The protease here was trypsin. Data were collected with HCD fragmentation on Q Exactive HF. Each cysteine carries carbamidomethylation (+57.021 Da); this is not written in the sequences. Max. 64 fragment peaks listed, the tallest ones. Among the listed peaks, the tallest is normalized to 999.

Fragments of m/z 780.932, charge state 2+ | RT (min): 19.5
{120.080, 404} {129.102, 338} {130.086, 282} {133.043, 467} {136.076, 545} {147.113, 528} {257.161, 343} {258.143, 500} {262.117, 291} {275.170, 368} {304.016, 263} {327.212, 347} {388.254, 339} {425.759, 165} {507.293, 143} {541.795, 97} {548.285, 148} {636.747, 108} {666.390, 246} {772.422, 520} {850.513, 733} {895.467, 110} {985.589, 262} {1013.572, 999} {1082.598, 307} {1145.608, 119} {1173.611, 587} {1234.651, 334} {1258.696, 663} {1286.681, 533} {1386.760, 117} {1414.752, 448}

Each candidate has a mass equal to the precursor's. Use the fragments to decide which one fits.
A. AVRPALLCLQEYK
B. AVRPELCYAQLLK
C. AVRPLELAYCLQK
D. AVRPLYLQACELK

Chosen: C (AVRPLELAYCLQK). Count the b and y ions that match: 4 for A, 6 for B, 15 for C and 4 for D.

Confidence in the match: near certain, 99%
Peak annotations:
b9 1013.572
b8 850.513
a11 1258.696
b10 1173.611
immonium Y 136.076
b11 1286.681
y1 147.113
p-NH3^2 772.422
y2-NH3 258.143
immonium C(cam) 133.043
b12 1414.752
y2 275.170
b3 327.212
y2-H2O 257.161
y3 388.254
y1-H2O 129.102
y10 1234.651
y1-NH3 130.086
b6 666.390
b8^2 425.759
y4 548.285
b9^2 507.293
a10 1145.608
a12 1386.760
y7 895.467